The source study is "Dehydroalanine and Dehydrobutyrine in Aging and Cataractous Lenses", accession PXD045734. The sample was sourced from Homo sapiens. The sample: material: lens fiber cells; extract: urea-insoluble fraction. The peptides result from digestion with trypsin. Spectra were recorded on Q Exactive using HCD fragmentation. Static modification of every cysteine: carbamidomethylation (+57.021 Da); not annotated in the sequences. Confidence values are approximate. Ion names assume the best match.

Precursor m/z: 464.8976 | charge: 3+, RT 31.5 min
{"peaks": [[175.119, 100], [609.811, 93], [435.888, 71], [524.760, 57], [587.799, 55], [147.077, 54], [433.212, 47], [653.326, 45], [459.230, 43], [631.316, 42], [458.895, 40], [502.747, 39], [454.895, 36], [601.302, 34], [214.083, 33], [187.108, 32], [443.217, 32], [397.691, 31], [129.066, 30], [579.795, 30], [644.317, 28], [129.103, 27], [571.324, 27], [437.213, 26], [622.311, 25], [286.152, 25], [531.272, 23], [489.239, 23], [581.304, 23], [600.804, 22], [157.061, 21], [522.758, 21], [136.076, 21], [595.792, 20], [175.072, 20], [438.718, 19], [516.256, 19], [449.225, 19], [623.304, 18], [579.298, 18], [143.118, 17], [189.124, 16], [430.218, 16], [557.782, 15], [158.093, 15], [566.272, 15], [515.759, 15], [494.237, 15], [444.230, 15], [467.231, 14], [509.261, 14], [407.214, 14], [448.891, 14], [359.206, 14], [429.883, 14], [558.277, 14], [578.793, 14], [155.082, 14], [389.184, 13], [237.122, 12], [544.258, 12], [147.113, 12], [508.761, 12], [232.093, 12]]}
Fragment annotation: a2 = 147.08; int. PG = 155.08; b2-H2O = 157.06; y1-NH3 = 158.09; b2 = 175.07; y1 = 175.12; b3-H2O = 214.08; b3 = 232.09; y7^2 = 389.18; y13^3 = 435.89; y8^2 = 438.72; p-H2O^3 = 458.90; p-NH3^3 = 459.23; y9^2 = 489.24; y10-H2O^2 = 515.76; y10^2 = 524.76; y11^2 = 581.30; y12-H2O^2 = 600.80; y12-NH3^2 = 601.30; y12^2 = 609.81; y13-H2O^2 = 644.32; y13^2 = 653.33
Candidate: SSGLATVPAPGLER with a calcium ion in place of two protons (+37.947 Da); the site is not settled
Assignment confidence: very likely
Protein match: Phakinin (BFSP2, Q13515)